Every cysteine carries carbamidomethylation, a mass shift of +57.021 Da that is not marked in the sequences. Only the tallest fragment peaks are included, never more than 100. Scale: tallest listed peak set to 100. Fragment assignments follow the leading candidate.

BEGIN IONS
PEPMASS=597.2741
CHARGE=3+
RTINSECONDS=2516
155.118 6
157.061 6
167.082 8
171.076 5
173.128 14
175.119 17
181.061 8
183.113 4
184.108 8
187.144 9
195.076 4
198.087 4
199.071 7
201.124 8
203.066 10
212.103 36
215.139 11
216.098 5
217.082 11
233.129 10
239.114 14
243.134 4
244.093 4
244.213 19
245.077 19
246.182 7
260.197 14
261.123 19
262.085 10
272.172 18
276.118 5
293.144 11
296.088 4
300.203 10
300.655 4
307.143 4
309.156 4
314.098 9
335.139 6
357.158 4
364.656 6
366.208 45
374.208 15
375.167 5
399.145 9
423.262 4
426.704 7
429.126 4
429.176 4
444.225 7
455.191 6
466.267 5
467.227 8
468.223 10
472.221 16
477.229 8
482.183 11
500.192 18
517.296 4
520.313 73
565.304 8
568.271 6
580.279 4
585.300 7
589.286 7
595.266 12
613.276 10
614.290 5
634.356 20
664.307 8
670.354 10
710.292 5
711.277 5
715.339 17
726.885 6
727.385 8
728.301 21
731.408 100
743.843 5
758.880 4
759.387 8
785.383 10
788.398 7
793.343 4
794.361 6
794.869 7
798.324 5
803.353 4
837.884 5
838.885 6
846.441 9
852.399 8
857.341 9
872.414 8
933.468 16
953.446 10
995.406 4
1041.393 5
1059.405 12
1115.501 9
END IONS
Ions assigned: 198.09 -> b2-CH4SO, 260.20 -> y2, 262.09 -> b2, 307.14 -> b5 2+, 309.16 -> int(PNP), 364.66 -> b6 2+, 366.21 -> y6 2+, 374.21 -> int(PYI), 375.17 -> int(NPY), 399.15 -> b3, 423.26 -> y3, 429.18 -> b7 2+, 467.23 -> int(HTID), 472.22 -> int(PNPY), 482.18 -> b4-H2O, 500.19 -> b4, 520.31 -> y4, 585.30 -> int(PNPYI), 595.27 -> b5-H2O, 613.28 -> b5, 634.36 -> y5, 664.31 -> b6-CH4SO, 710.29 -> b6-H2O, 711.28 -> b6-NH3, 728.30 -> b6, 731.41 -> y6, 793.34 -> b7-CH4SO, 846.44 -> y7, 857.34 -> b7, 933.47 -> y8, 995.41 -> b9-CH4SO, 1041.39 -> b9-H2O, 1059.41 -> b9
Rank 1: NM[Oxidation]HTIDESDPNPYIK 99%
Chemical formula: C76H116N20O28S; Monoisotopic mass: 1788.7989 Da; Precursor error: +0.9 ppm; Share of listed intensity explained: 47%; Bonds covered: 12 of 14; From protein: VWFA domain-containing protein (EHI_096790, C4LWI9); Residues: 62-76; Organism: Entamoeba histolytica; Neutral mass: 1788.800 Da; Residues the ladder does not order: N1-M2, I14-K15

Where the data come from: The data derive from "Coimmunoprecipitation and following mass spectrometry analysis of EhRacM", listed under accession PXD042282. The sample material stems from Entamoeba histolytica HM-1:IMSS. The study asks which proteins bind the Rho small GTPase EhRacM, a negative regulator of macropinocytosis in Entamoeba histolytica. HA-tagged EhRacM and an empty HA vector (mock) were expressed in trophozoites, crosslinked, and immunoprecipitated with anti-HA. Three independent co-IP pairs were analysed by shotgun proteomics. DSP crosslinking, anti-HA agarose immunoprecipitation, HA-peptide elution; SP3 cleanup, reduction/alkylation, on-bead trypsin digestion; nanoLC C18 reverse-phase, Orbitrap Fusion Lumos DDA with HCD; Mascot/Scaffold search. Proteolysis was carried out with trypsin. The instrument in this experiment was Orbitrap Fusion Lumos.